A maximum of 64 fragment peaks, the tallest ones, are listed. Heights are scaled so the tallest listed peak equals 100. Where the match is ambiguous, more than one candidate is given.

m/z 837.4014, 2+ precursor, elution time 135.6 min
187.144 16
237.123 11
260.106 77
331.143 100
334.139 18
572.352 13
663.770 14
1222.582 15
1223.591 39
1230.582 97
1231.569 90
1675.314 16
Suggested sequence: MQAIPGEEMDNIIGR
Probability correct: 0.90
Formula: C69H116N20O24S2
Theoretical neutral mass: 1672.7913 Da
Bonds covered: 4 of 14
From protein: Dyp-type peroxidase C-terminal domain-containing protein (PA2765, Q9I078)
Neutral mass: 1672.788 Da
Order not shown by the fragments: M1-Q2, P5-D10, N11-R15
Interpreted peaks: y_5 (572.352), y_11 (1230.582), b_2 +MQ (260.106), b_3 +A (331.143)

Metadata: The biological source of the sample is Pseudomonas aeruginosa PAO1. Experimental condition: material: cells; medium: M9 minimal medium; time: 16 h (mid-log phase). The peptides result from digestion with trypsin. Mass spectrometer: Q Exactive.